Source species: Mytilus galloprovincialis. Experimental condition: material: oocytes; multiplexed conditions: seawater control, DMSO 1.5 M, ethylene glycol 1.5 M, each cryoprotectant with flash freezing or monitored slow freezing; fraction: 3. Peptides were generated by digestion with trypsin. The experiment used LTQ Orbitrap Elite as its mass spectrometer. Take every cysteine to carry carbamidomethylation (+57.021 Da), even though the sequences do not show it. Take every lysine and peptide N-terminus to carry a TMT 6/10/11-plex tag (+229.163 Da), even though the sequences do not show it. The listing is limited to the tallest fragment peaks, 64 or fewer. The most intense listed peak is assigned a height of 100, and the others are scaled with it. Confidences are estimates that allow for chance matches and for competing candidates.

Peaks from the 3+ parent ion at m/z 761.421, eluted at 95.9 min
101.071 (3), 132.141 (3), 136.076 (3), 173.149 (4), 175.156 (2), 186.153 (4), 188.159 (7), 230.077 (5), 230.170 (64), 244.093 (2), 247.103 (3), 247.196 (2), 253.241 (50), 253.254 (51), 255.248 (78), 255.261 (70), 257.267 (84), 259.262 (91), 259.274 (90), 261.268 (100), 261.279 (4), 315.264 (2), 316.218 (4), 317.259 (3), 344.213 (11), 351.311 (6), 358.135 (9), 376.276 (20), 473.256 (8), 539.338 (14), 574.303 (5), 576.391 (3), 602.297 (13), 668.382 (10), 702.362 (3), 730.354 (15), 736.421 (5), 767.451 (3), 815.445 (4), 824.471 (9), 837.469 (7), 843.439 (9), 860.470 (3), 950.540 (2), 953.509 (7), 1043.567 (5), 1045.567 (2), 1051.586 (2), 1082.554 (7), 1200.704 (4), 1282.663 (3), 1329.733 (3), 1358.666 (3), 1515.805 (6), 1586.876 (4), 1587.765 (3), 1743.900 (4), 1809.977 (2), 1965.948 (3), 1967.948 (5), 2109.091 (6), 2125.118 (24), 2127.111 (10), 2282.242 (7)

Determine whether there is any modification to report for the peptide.
No reportable modification.

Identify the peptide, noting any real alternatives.
NEEQLKEEGVEYK - near certain, 99%

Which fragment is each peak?
376.276	y(1)
539.338	y(2)
668.382	y(3)
767.451	y(4)
824.471	y(5)
953.509	y(6)
1082.554	y(7)
1809.977	y(11)
344.213	b(1)
473.256	b(2)
602.297	b(3)
730.354	b(4)
843.439	b(5)
1200.704	b(6)
1329.733	b(7)
1515.805	b(9)
1743.900	b(11)
316.218	a(1)
574.303	a(3)
702.362	a(4)
815.445	a(5)
2282.242	parent
101.071	imm. Q
136.076	imm. Y
230.170	cleaved tag

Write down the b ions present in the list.
b1, b2, b3, b4, b5, b6, b7, b9 and b11.

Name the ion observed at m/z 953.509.
That peak, m/z 953.509, is y(6): the last 6 residues (EGVEYK), charge 1+.

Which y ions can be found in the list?
y1, y2, y3, y4, y5, y6, y7 and y11.